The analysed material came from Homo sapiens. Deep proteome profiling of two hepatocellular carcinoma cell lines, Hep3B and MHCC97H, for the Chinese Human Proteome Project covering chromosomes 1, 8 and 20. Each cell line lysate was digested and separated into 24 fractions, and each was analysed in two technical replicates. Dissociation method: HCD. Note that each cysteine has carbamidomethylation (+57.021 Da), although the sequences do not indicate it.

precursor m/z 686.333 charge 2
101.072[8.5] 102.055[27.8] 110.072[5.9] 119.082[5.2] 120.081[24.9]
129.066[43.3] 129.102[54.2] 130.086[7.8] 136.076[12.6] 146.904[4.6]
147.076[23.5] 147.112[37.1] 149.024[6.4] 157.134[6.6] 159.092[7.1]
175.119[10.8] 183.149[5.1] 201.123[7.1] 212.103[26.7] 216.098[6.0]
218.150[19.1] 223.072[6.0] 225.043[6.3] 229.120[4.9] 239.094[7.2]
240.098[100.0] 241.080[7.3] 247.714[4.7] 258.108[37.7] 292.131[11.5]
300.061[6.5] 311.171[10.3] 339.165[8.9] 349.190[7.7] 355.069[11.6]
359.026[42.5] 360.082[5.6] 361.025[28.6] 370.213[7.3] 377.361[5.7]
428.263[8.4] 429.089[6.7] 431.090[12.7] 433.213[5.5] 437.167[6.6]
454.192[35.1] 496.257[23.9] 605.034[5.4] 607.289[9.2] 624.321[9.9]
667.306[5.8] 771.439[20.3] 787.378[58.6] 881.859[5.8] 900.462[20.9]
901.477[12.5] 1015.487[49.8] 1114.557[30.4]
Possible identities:
  EQVDLYQFMAK - 99%
Modifications: none | Chemical formula: C62H94N14O19S | Explained intensity: 62% | Backbone bonds with an ion: 9 of 10 | Protein: Methionine--tRNA ligase, cytoplasmic (MARS1, P56192) | Residues: 544-554 | Protein's organism: Homo sapiens | Observed mass: 1370.651 Da | Order taken from the database: E1-Q2
Peak annotations:
101.072[8.5][Q immonium] 102.055[27.8][a1] 110.072[5.9][unknown] 119.082[5.2][unknown] 120.081[24.9][F immonium]
129.066[43.3][unknown] 129.102[54.2][y1-H2O] 130.086[7.8][y1-NH3] 136.076[12.6][Y immonium] 146.904[4.6][unknown]
147.076[23.5][unknown] 147.112[37.1][y1] 149.024[6.4][unknown] 157.134[6.6][unknown] 159.092[7.1][unknown]
175.119[10.8][unknown] 183.149[5.1][unknown] 201.123[7.1][y2-NH3] 212.103[26.7][unknown] 216.098[6.0][unknown]
218.150[19.1][y2] 223.072[6.0][unknown] 225.043[6.3][unknown] 229.120[4.9][DL internal] 239.094[7.2][unknown]
240.098[100.0][b2-H2O] 241.080[7.3][b2-NH3] 247.714[4.7][unknown] 258.108[37.7][b2] 292.131[11.5][YQ internal]
300.061[6.5][unknown] 311.171[10.3][unknown] 339.165[8.9][b3-H2O] 349.190[7.7][y3] 355.069[11.6][unknown]
359.026[42.5][unknown] 360.082[5.6][unknown] 361.025[28.6][unknown] 370.213[7.3][unknown] 377.361[5.7][unknown]
428.263[8.4][unknown] 429.089[6.7][unknown] 431.090[12.7][unknown] 433.213[5.5][unknown] 437.167[6.6][unknown]
454.192[35.1][b4-H2O] 496.257[23.9][y4] 605.034[5.4][unknown] 607.289[9.2][y5-NH3] 624.321[9.9][y5]
667.306[5.8][unknown] 771.439[20.3][unknown] 787.378[58.6][y6] 881.859[5.8][unknown] 900.462[20.9][y7]
901.477[12.5][unknown] 1015.487[49.8][y8] 1114.557[30.4][y9]